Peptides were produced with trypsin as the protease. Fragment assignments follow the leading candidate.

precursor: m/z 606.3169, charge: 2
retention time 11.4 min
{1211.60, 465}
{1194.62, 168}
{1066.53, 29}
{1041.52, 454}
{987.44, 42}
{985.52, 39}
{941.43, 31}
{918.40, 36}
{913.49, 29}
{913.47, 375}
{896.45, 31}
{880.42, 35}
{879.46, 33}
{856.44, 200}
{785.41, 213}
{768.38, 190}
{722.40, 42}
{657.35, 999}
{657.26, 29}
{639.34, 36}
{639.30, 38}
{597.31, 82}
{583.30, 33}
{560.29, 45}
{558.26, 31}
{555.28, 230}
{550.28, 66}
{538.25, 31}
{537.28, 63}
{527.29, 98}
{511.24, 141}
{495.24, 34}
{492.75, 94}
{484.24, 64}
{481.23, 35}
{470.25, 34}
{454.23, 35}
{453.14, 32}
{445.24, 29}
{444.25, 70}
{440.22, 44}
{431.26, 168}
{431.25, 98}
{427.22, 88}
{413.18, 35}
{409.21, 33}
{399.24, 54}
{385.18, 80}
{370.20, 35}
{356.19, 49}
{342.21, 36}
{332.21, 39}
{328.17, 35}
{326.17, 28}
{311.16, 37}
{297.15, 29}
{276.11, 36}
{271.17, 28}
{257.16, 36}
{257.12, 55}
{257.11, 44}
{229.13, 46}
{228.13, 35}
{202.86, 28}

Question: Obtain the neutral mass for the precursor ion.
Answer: Taking the proton mass 1.00728 off the m/z and then multiplying by 2 gives 1210.619 Da.

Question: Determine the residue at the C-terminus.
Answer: Lysine (K)

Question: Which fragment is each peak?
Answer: [(228.13, "b3"), (257.12, "internal GAQ"), (326.17, "internal PEV"), (356.19, "b5"), (409.21, "b6-H2O"), (427.22, "b6"), (431.26, "y4"), (454.23, "internal QPEV"), (484.24, "y10-NH3 2+"), (492.75, "y10 2+"), (511.24, "internal PEVGQ"), (527.29, "a7"), (537.28, "b7-H2O"), (538.25, "b7-NH3"), (555.28, "b7"), (597.31, "p-H2O 2+"), (639.34, "y6-H2O"), (657.35, "y6"), (768.38, "y7-NH3"), (785.41, "y7"), (856.44, "y8"), (896.45, "y9-NH3"), (913.47, "y9"), (1041.52, "y11")]

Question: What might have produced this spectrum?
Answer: GLGAGAQPEVGQK (almost certain)

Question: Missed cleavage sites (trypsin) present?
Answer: Count: 0.

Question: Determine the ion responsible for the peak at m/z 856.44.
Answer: Ion y8 is the peak at m/z 856.44: the last 8 residues (AQPEVGQK), charge 1+.